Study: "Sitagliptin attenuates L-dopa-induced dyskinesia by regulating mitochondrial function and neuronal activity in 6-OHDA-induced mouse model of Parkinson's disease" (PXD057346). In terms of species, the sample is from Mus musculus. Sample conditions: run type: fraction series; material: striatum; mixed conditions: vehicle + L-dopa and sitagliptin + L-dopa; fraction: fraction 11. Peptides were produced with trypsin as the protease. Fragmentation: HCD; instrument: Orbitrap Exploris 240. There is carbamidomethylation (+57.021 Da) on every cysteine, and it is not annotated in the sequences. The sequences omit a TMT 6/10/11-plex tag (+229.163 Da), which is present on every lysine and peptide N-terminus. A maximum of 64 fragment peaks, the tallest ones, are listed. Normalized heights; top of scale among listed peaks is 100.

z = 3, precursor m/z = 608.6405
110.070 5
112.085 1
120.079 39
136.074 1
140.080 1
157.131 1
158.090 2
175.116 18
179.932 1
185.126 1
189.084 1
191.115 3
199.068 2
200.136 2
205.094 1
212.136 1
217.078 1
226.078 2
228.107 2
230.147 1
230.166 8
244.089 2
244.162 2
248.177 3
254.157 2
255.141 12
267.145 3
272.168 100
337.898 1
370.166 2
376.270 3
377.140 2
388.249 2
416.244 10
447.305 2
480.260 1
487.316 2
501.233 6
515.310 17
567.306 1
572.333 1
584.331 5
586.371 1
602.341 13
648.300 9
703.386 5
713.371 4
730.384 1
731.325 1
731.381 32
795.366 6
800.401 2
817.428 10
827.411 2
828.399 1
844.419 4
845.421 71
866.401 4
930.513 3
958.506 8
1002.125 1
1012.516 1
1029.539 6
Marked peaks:
Imm-R-NH3 112.085
Imm-F 120.079
internal-IA-CO 157.131
y1-NH3 158.090
y1 175.116
internal-IA 185.126
internal-SE-CO 189.084
internal-SE-H2O 199.068
internal-FG 205.094
internal-SE 217.078
internal-EN-H2O 226.078
cleaved tag 230.166
internal-EN 244.089
y2-H2O 254.157
y2-NH3 255.141
y2 272.168
y3-NH3 370.166
internal-FGGD 377.140
a1 388.249
b1 416.244
a2 487.316
y5 501.233
b2 515.310
b3-H2O 584.331
b3 602.341
y6 648.300
a4 703.386
b4-H2O 713.371
b4 731.381
y7 795.366
a5 817.428
b5-H2O 827.411
b5-NH3 828.399
b5 845.421
y8 866.401
a6 930.513
b6 958.506
b7-NH3 1012.516
b7 1029.539
First choice: WVSENIAFFGGDPR, almost certain
Modified residues: only the fixed ones; Elemental formula: C82[13C]4H123N20[15N]O23; Intensity explained: 90%; Bond coverage: 11 of 13; Observed mass: 1822.900 Da; Order taken from the database: G10-D12